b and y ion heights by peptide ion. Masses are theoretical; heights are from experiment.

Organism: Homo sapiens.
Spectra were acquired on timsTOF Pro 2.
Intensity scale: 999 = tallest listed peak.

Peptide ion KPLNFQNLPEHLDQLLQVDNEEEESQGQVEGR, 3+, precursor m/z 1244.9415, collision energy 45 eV
645.331 999 y6
860.422 372 y8
894.476 777 b15^2
955.536 222 b8
1118.507 450 y10
1247.550 692 y11

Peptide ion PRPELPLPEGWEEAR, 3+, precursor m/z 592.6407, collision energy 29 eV
345.664 536 y5^2
375.199 525 y3
450.769 700 b8^2
480.257 660 b4
487.222 604 y8^2
593.341 835 b5
690.321 451 y5
747.342 784 y6
803.477 999 b7
876.385 756 y7
973.437 497 y8

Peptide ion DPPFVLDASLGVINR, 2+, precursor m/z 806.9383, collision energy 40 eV
402.246 760 y3
457.208 692 b4
556.277 931 b5
558.336 760 y5
669.361 640 b6
671.420 700 y6
758.452 999 y7
784.388 658 b7
829.489 700 y8
944.516 230 y9
1055.541 478 b10
1057.600 316 y10
1156.668 785 y11
1400.790 359 y13

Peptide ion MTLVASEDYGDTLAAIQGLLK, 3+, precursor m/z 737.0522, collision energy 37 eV
373.281 358 y3
430.302 322 y4
445.248 67 b4
558.361 290 y5
600.353 166 y12^2
671.445 202 y6
732.360 163 b7
742.482 999 y7
813.519 407 y8
847.387 361 b8
926.603 138 y9
1010.450 354 b9
1027.651 330 y10
1039.554 241 y20^2
1142.678 227 y11
1182.498 400 b11

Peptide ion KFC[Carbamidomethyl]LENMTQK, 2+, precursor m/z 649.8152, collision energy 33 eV
678.328 413 b5
750.345 224 y6
923.411 310 b7
1023.460 439 y8
1024.459 999 b8
1170.528 698 y9

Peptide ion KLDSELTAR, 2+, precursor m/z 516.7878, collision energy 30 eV
347.204 174 y3
357.213 152 b3
460.288 154 y4
573.288 93 b5
589.330 204 y5
676.362 838 y6
686.372 165 b6
787.420 118 b7
791.389 999 y7
858.457 138 b8
904.473 793 y8

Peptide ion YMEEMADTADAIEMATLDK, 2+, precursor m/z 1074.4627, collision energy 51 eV
295.111 733 b2
424.154 435 b3
476.271 584 y4
547.309 999 y5
553.196 707 b4
678.349 697 y6
684.237 205 b5
755.274 461 b6
807.392 364 y7
870.301 384 b7
971.349 717 b8
991.513 307 y9
1106.540 210 y10
1177.577 353 y11
1228.450 113 b11
1393.651 333 y13
1464.689 179 y14

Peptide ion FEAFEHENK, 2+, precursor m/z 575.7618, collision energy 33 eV
261.156 69 y2
277.118 132 b2
348.155 204 b3
390.198 162 y3
495.224 67 b4
527.257 363 y4
624.266 15 b5
656.300 330 y5
761.325 37 b6
803.368 596 y6
874.405 999 y7
890.368 13 b7
1003.448 265 y8
1004.411 92 b8

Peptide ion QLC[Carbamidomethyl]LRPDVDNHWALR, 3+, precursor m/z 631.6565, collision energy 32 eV
242.150 383 b2
288.203 379 y2
359.240 577 y3
402.181 374 b3
456.228 444 y7^2
505.762 515 y8^2
545.319 766 y4
611.802 396 y10^2
674.825 317 b11^2
682.378 180 y5
746.394 620 y12^2
796.421 572 y6
826.410 999 y13^2
882.952 475 y14^2
883.445 801 b7
911.448 101 y7
1010.517 339 y8
1097.541 88 b9
1211.584 238 b10

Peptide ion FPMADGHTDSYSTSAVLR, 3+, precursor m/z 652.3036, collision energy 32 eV
288.203 409 y2
458.309 736 y4
619.254 631 b6
733.420 486 y7
855.891 999 y16^2
983.516 638 y9
1059.420 472 b10
1098.543 333 y10

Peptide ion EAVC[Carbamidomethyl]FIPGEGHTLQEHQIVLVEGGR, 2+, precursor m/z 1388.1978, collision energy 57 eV
418.204 507 y4
607.254 764 b5
630.357 696 y6
720.339 999 b6
729.425 946 y7
842.509 696 y8
1236.670 515 y11

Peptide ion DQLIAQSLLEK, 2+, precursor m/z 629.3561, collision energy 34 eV
244.093 462 b2
357.177 469 b3
470.261 223 b4
502.324 338 y4
541.298 223 b5
589.356 327 y5
717.414 196 y6
788.451 999 y7
901.535 243 y8
1014.619 300 y9

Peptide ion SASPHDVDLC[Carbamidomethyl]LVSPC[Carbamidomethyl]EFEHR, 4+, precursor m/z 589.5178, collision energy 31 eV
312.178 359 y2
439.185 249 y6^2
441.220 407 y3
487.711 999 y7^2
531.227 525 y8^2
580.761 371 y9^2
588.289 584 y4
595.247 588 b6
694.315 320 b7
717.319 814 y11^2
717.331 517 y5
809.342 853 b8
877.362 284 y6
922.427 170 b9
974.415 821 y7
1055.478 470 y17^2
1061.447 387 y8
1082.457 324 b10
1160.515 553 y9
1195.541 170 b11